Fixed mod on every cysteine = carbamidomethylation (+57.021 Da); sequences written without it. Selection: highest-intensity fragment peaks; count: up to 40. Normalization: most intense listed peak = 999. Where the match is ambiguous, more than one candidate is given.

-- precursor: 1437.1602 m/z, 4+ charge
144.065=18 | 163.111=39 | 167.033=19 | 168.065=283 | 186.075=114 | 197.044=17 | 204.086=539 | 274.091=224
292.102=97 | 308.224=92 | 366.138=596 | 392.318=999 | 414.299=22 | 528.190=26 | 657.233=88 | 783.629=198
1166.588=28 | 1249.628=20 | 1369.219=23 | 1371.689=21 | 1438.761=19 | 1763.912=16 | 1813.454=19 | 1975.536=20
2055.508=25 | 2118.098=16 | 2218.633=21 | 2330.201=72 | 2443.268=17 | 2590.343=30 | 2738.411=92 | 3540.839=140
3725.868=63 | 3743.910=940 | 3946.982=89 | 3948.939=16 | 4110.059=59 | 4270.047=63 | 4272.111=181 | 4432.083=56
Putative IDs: unknown
Neutral mass: 5744.612 Da

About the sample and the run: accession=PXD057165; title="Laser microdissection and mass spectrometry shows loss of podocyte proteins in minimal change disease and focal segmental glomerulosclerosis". The sample derives from Homo sapiens. Recorded for this sample: material: kidney glomeruli (laser-microdissected, FFPE biopsy); clinical group: minimal change disease. Proteolytic enzyme: trypsin. Mass spectrometer: Q Exactive.